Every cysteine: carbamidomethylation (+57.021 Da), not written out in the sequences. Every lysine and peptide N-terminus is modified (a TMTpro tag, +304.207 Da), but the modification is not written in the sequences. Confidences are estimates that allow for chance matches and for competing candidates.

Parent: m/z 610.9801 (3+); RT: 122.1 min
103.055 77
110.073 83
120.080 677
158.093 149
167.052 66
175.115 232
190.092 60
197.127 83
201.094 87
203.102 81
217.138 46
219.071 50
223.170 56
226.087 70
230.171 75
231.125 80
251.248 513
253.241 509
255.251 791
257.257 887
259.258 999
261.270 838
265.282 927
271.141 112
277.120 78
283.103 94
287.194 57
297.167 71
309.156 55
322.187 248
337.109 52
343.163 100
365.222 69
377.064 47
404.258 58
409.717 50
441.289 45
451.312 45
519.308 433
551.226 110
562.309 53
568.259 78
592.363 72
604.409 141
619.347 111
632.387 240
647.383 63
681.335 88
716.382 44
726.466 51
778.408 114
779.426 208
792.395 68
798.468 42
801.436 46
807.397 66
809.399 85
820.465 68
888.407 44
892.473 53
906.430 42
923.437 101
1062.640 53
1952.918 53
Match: VDIM[+15.9949]ENQIMDFR
Certainty: fairly high, 90%
Mods: oxidation on M4
Precursor error: +11.4 ppm
Backbone bonds with an ion: 8 of 11
Order not shown by the fragments: V1-D2, M9-D10, F11-R12
Assignments: 120.080 -> imm(F) | 158.093 -> y1-NH3 | 322.187 -> y2 | 519.308 -> b2 | 551.226 -> y4-NH3 | 568.259 -> y4 | 632.387 -> b3 | 681.335 -> y5 | 779.426 -> b4 | 809.399 -> y6 | 923.437 -> y7

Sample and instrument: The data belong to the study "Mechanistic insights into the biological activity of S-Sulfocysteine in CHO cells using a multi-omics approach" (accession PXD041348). The biological material was derived from Cricetulus griseus. Sample details: run type: fraction series; strain: CHO-K1 GS; material: cells; extract: tryptic peptides, high pH reversed-phase fraction; fraction: fraction 2. The proteins underwent trypsin digestion. Measured on timsTOF Pro.